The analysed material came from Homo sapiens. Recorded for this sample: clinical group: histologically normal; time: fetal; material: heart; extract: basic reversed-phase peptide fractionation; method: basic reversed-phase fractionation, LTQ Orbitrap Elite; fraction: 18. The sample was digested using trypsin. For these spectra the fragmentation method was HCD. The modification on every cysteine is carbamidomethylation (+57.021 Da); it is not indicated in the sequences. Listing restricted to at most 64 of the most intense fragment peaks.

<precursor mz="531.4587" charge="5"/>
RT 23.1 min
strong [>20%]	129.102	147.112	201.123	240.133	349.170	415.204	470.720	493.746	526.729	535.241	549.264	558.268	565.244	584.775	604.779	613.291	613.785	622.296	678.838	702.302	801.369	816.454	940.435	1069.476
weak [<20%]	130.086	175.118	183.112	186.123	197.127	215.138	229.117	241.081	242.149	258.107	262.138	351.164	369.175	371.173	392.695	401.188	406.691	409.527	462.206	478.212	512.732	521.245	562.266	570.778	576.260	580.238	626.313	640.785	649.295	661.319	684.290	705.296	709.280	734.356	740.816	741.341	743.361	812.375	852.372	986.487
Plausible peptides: {"[-17.0265]-QKEKEDAQEVELQEGKVHSESDK": "high"}
Formula: C110H177N31O45; Mass error: +2.1 ppm; Intensity explained: 82%; Source protein: A-kinase anchor protein 12 (AKAP12, Q02952); Species: Homo sapiens; Measured neutral mass: 2652.257 Da
Interpreted peaks: y1 +K = 147.112 | y2 +D = 262.138 | y3 +S = 349.170 | y4 +E = 478.212 | y5 +S = 565.244 | y6 +H = 702.302 | y7 +V = 801.369 | y7++ = 401.188 | y9 +GK = 986.487 | y9++ = 493.746 | y10++ +E = 558.268 | y11++ +Q = 622.296 | y11+++ = 415.204 | y12++ +L = 678.838 | y13++ +E = 743.361 | b2 +[-17.0265]-QK = 240.133 | b3 +E = 369.175 | b5 +KE = 626.313 | b6 +D = 741.341 | b6++ = 371.173 | b7 +A = 812.375 | b7++ = 406.691 | b8 +Q = 940.435 | b8++ = 470.720 | b9 +E = 1069.476 | b9++ = 535.241 | b10++ +V = 584.775 | b11++ +E = 649.295 | y1-H2O = 129.102 | y1-NH3 = 130.086 | y6-H2O = 684.290 | y10-H2O++ = 549.264 | y11-H2O++ = 613.291 | y11-NH3++ = 613.785 | y13-H2O++ = 734.356 | b3-H2O = 351.164 | b8-NH3++ = 462.206 | b9-NH3++ = 526.729 | b10-NH3++ = 576.260 | b11-NH3++ = 640.785 | internal GK = 186.123 | internal EV-CO = 201.123 | internal EV = 229.117 | internal LQ = 242.149 | internal QE = 258.107